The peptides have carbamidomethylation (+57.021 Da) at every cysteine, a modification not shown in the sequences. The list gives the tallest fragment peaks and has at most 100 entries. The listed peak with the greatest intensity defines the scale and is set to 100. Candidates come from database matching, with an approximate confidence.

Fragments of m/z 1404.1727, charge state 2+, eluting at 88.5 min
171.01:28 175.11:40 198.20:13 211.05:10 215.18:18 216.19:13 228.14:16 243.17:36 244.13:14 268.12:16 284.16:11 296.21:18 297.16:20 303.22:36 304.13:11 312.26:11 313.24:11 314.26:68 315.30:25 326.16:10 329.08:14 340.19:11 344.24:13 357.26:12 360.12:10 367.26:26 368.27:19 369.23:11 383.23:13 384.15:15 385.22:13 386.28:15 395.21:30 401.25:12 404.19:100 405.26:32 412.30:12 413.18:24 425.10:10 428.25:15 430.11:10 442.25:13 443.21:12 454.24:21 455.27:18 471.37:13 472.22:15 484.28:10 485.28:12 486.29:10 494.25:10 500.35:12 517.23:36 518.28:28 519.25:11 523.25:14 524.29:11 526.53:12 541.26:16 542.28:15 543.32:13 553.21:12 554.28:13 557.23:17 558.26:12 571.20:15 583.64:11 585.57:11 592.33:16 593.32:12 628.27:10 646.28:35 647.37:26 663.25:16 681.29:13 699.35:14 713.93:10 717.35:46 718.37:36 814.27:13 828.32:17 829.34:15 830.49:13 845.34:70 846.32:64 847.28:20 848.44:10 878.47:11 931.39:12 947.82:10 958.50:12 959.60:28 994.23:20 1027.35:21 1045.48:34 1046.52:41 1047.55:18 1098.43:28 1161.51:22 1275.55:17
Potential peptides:
#1 SEPIDANYHAPEIAFSAPYLSEMVR - probable, 90%
PTMs: none
Monoisotopic mass: 2806.3272 Da
Precursor mass error: +1.3 ppm
Share of listed intensity explained: 11%
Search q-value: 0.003
Neutral mass: 2806.331 Da
Peak assignments: y(1) (175.11); y(17) 2+ (959.60); b(3) (314.26); b(9) (1027.35); b(10) (1098.43); b(3)-H2O (296.21); a(7) (699.35)

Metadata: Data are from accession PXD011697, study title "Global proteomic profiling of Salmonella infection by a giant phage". The sample analysed here came from Salmonella phage SPN3US. Sample conditions: material: cells; medium: M9CA medium with glucose. For digestion, trypsin was used. The data come from Orbitrap Fusion Lumos. The fragment scans are low resolution (about ±0.5 m/z).